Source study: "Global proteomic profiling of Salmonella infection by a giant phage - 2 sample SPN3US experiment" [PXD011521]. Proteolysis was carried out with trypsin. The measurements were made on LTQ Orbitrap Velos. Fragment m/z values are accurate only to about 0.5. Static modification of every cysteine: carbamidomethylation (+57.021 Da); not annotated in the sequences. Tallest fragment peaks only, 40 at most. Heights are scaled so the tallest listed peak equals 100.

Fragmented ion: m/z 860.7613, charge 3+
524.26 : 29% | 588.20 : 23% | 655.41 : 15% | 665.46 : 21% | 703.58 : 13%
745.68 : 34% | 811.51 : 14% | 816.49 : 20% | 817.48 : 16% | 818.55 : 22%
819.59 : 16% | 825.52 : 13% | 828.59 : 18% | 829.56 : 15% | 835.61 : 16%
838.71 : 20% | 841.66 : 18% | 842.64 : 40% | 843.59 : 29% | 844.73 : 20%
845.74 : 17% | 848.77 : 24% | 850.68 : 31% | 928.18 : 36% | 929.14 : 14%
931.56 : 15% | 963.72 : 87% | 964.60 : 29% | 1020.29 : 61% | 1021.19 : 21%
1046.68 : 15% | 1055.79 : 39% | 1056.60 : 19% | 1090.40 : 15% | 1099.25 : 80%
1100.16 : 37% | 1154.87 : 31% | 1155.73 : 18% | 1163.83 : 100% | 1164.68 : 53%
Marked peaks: [(703.58, "y6"), (818.55, "y7 +D"), (931.56, "y8 +I"), (835.61, "y15^2"), (928.18, "y17^2 +NA"), (963.72, "y18^2 +A"), (1020.29, "y19^2 +I"), (1055.79, "y20^2 +A"), (1099.25, "y21^2 +S"), (1163.83, "y22^2 +E"), (655.41, "b6"), (825.52, "b16^2"), (745.68, "b21^3"), (816.49, "b16-H2O^2"), (524.26, "b5-H2O or y9^2"), (588.20, "y5 or y11^2"), (1046.68, "y9 or y20-H2O^2")]
Proposed peptide: (+42.01)-VLESAIANAEHNDGADIDDLKVTK
Estimated confidence: more likely than not, 75%
Lower-ranked matches: something unlisted - less likely, 25%